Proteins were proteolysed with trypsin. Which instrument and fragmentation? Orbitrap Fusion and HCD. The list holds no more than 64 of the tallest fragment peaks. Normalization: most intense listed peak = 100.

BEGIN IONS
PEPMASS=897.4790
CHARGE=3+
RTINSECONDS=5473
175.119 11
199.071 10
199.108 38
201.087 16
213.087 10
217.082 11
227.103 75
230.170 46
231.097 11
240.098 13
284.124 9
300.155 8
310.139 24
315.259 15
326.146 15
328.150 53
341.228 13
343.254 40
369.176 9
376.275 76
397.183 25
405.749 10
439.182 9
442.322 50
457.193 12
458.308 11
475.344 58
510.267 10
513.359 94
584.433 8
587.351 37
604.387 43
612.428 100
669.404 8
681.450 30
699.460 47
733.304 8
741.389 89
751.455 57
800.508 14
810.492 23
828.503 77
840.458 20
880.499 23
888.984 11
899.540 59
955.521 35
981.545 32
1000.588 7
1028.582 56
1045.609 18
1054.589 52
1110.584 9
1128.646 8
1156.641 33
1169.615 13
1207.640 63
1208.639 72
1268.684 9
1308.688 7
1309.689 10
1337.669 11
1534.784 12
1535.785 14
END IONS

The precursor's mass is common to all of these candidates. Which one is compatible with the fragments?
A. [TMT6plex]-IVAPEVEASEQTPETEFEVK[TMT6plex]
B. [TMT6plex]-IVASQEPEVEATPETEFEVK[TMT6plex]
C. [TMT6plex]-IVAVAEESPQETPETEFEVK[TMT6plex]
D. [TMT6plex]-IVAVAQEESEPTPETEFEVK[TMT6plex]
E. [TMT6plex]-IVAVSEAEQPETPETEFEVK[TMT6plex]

E fits best.

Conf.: 0.99
Ion assignments: 376.275 = y1, 475.344 = y2, 604.387 = y3, 751.455 = y4, 880.499 = y5, 981.545 = y6, 1110.584 = y7, 1207.640 = y8, 1308.688 = y9, 1534.784 = y11, 343.254 = b1, 442.322 = b2, 513.359 = b3, 612.428 = b4, 699.460 = b5, 828.503 = b6, 899.540 = b7, 1028.582 = b8, 1156.641 = b9, 681.450 = b5-18, 810.492 = b6-18, 315.259 = a1, 584.433 = a4, 800.508 = a6, 1000.588 = a8, 1128.646 = a9, 199.071 = internal SE-18, 199.108 = internal TP, 201.087 = internal EA, 213.087 = internal ET-18, 217.082 = internal SE, 227.103 = internal PE, 231.097 = internal ET, 310.139 = internal PET-18, 328.150 = internal PET, 457.193 = internal ETPE, 733.304 = internal PETEFE, 230.170 = cleaved tag, 1208.639 = y8 M+1, 1309.689 = y9 M+1, 1535.785 = y11 M+1